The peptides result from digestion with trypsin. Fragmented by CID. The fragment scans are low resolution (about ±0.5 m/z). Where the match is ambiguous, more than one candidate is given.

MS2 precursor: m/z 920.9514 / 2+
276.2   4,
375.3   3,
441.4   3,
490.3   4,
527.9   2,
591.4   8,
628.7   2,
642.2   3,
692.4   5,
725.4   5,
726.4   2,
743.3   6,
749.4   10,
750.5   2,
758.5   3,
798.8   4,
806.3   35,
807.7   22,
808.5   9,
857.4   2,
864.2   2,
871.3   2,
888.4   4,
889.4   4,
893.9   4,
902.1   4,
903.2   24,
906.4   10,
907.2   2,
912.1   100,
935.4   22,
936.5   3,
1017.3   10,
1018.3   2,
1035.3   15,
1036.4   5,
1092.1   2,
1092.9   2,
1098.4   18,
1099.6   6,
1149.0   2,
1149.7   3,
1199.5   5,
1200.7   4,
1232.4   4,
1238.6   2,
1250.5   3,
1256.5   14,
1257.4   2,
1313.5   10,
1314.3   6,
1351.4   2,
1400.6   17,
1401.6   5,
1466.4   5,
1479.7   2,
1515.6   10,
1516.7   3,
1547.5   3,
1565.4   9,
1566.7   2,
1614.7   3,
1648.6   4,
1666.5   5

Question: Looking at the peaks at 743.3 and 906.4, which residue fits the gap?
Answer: Gap: 163.1 | Match: tyrosine (Y) | Residue mass: 163.1

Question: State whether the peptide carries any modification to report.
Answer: No, nothing to report.

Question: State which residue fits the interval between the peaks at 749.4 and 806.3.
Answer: Difference 56.9, in line with glycine (G) (residue mass 57.0).

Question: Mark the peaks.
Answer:
- 912.1: prec-H2O^2+
- 806.3: y8
- 807.7: y16^2+
- 935.4: y9
- 1098.4: y10
- 1400.6: y14
- 1035.3: b10
- 1256.5: y12
- 906.4: b9
- 1313.5: y13
- 1017.3: b10-H2O
- 749.4: y7
- 1515.6: y15
- 1565.4: b16
- 591.4: y5
- 1099.6: y10 M+1
- 743.3: b8
- 1314.3: y13 M+1
- 1466.4: b15
- 692.4: y6
- 725.4: b8-H2O
- 1401.6: y14 M+1
- 1199.5: y11
- 1036.4: b10 M+1
- 490.3: y4
- 888.4: b9-H2O
- 1200.7: y11 M+1
- 276.2: y2
- 1232.4: b13-H2O
- 1648.6: b17-H2O
- 936.5: y9 M+1
- 758.5: y15^2+
- 1516.7: y15 M+1
- 1547.5: b16-H2O
- 642.2: b7
- 441.4: b4
- 1614.7: y16
- 1149.7: b12
- 1250.5: b13
- 375.3: y3
- 1018.3: b10-H2O M+1
- 907.2: b9 M+1
- 1257.4: y12 M+1
- 750.5: y7 M+1
- 1238.6: y12-H2O
- 726.4: b8-H2O M+1

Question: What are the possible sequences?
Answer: LLVDSGGTYEGGTTDVTR - confident

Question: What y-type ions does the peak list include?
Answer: y2, y3, y4, y5, y6, y7, y8, y9, y10, y11, y12, y13, y14, y15 and y16.

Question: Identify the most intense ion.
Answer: Assignment for m/z 912.1: prec-H2O^2+, i.e. the whole peptide after loss of water.